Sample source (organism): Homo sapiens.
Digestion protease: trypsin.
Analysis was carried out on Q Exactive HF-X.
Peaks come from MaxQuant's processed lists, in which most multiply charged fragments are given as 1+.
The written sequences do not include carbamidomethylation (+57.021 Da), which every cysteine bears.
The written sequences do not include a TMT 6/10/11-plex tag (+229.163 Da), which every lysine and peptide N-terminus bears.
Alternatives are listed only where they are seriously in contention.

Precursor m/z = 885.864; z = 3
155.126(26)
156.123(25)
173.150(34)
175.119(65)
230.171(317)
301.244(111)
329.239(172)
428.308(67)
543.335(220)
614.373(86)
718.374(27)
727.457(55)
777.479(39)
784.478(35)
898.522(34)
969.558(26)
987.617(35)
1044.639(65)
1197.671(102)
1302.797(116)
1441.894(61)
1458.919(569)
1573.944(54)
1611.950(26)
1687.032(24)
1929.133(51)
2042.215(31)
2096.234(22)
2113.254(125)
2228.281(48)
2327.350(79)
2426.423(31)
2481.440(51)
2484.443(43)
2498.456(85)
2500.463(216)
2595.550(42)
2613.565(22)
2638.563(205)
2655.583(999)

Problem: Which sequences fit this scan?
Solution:
- VVDALGNAIDGKGPIGSKTR [99%]

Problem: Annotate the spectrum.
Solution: 175.119 (y1), 777.479 (y5), 987.617 (y7), 1044.639 (y8), 1458.919 (y10), 1573.944 (y11), 1687.032 (y12), 1929.133 (y15), 2042.215 (y16), 2113.254 (y17), 2228.281 (y18), 2327.350 (y19), 329.239 (b1), 428.308 (b2), 543.335 (b3), 614.373 (b4), 727.457 (b5), 784.478 (b6), 898.522 (b7), 969.558 (b8), 1197.671 (b10), 1611.950 (b12), 1441.894 (y10-NH3), 2096.234 (y17-NH3), 301.244 (a1), 2655.583 (precursor), 230.171 (cleaved tag)